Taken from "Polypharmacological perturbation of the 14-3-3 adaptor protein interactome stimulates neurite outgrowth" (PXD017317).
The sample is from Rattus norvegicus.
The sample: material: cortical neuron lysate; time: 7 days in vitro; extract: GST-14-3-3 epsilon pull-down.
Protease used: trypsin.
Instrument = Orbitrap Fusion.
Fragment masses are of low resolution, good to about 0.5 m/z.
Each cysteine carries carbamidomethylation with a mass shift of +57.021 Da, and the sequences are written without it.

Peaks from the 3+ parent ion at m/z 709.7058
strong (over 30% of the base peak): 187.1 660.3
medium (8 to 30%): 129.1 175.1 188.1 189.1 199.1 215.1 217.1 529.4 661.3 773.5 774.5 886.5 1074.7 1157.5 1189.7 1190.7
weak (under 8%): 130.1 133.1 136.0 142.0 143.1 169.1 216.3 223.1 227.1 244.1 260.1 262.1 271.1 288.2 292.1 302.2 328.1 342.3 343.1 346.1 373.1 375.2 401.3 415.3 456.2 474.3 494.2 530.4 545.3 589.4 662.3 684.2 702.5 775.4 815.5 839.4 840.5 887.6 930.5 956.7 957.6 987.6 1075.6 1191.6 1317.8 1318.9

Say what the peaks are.
175.1 (y1 +R), 288.2 (y2 +L), 401.3 (y3 +L), 529.4 (y4 +Q), 660.3 (y5 +M), 773.5 (y6 +I), 886.5 (y7 +L), 987.6 (y8 +T), 1074.7 (y9 +S), 1189.7 (y10 +D), 1317.8 (y11 +K), 215.1 (b2 +TL), 302.2 (b3 +S), 187.1 (a2), 136.0 (imm. Y), 530.4 (y4 M+1), 661.3 (y5 M+1), 774.5 (y6 M+1), 887.6 (y7 M+1), 1075.6 (y9 M+1), 1190.7 (y10 M+1), 1318.9 (y11 M+1)

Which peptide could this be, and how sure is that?
- TLSEESYKDSTLIMQLLR - high

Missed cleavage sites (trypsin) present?
Missed after K8; count 1.